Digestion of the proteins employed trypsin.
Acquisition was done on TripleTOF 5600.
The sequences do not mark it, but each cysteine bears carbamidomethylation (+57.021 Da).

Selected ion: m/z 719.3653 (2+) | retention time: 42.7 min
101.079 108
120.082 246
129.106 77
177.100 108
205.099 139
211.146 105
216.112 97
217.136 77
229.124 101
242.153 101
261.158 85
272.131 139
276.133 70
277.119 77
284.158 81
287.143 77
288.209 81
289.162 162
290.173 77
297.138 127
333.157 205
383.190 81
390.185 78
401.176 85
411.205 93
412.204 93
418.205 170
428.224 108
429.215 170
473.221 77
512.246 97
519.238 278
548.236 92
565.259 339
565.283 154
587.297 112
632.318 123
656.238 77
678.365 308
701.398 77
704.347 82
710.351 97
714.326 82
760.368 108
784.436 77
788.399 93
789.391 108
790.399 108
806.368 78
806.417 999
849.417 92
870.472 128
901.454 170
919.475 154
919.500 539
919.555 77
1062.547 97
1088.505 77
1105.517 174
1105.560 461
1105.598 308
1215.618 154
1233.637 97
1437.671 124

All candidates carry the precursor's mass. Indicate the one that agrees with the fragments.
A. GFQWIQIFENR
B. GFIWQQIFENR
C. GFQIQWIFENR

A.

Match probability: 99%
Annotation: 120.082 -> immonium F; 177.100 -> a2; 205.099 -> b2; 261.158 -> IF internal; 272.131 -> y2-NH3; 276.133 -> FQ internal; 277.119 -> FE internal; 289.162 -> y2; 333.157 -> b3; 401.176 -> y3-NH3; 418.205 -> y3; 519.238 -> b4; 548.236 -> y4-NH3; 565.283 -> y4; 632.318 -> b5; 678.365 -> y5; 710.351 -> precursor-H2O++; 760.368 -> b6; 788.399 -> y6-H2O; 789.391 -> y6-NH3; 790.399 -> y6-NH3 13C; 806.417 -> y6; 919.500 -> y7; 1105.560 -> y8; 1215.618 -> y9-H2O; 1233.637 -> y9